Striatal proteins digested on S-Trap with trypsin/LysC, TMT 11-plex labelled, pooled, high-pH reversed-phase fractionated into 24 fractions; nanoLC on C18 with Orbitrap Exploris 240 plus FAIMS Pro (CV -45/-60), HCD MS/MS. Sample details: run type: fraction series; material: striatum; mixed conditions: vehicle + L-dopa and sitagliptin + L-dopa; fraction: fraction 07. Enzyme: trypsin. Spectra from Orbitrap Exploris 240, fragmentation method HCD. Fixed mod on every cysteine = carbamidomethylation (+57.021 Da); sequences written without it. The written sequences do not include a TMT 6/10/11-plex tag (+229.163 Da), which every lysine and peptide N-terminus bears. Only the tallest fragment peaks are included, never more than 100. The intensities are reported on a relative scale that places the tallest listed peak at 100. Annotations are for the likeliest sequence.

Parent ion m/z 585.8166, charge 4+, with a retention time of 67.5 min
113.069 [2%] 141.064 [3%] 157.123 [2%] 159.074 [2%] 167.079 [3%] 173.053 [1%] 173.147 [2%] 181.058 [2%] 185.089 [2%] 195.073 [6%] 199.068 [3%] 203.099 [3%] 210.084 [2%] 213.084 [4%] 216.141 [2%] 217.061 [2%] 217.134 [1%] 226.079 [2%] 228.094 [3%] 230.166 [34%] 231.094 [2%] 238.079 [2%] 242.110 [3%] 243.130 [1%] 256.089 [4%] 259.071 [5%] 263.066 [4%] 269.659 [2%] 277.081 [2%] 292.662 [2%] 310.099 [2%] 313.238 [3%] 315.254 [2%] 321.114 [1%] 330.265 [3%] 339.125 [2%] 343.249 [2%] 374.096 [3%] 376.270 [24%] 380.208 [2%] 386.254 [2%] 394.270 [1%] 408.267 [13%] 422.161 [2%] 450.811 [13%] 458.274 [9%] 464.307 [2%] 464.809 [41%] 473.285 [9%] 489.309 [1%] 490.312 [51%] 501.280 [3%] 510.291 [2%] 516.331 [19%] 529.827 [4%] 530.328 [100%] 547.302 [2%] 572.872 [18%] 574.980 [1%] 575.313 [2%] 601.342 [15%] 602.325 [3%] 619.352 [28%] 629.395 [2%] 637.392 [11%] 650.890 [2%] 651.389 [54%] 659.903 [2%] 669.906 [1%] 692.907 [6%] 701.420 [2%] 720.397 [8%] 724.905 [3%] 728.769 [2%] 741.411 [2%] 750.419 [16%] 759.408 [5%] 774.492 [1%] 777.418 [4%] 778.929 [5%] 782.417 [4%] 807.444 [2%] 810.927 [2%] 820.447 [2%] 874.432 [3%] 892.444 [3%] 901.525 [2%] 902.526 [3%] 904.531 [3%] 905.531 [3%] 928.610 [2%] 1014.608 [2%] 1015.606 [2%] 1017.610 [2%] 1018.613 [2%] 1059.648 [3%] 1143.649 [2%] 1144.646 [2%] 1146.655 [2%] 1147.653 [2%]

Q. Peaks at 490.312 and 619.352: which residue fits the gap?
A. The match is glutamate (E): gap 129.040, residue mass 129.043.

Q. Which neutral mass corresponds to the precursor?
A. 2339.237 Da, the result of (m/z minus 1.00728) times 4.

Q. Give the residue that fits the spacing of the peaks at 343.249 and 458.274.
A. Gap 115.025: aspartate (D), residue mass 115.027.

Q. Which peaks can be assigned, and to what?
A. 141.064 is internal GT-18, 159.074 is internal GT, 173.053 is internal DG, 203.099 is internal TE-28, 213.084 is internal TE-18, 230.166 is intact tag, 231.094 is internal TE, 243.130 is internal IE, 259.071 is internal EM[Oxidation]-18, 263.066 is internal M[Oxidation]D, 277.081 is internal EM[Oxidation], 315.254 is a_1, 343.249 is b_1, 376.270 is y_1, 380.208 is y_5-18(2+), 408.267 is b_3(2+), 458.274 is b_2, 464.809 is b_4(2+), 473.285 is y_2-17, 490.312 is y_2, 530.328 is b_5(2+), 601.342 is y_3-18, 602.325 is y_3-17, 619.352 is y_3, 651.389 is b_7(2+), 720.397 is y_4, 724.905 is b_8(2+), 759.408 is y_5-18, 777.418 is y_5, 782.417 is b_9(2+), 810.927 is b_10(2+), 874.432 is y_6-18, 892.444 is y_6, 928.610 is b_4, 1059.648 is b_5

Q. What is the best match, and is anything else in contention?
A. IDKLMIEM[Oxidation]DGTENK
Probability: 0.99
Could also be: none close

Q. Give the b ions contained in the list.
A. b1, b2, b3, b4, b5, b7, b8, b9 and b10.

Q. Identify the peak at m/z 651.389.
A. The peak at m/z 651.389 is b_7(2+): the first 7 residues (IDKLMIE), charge 2+.

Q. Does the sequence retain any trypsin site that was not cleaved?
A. 1 missed, following K3.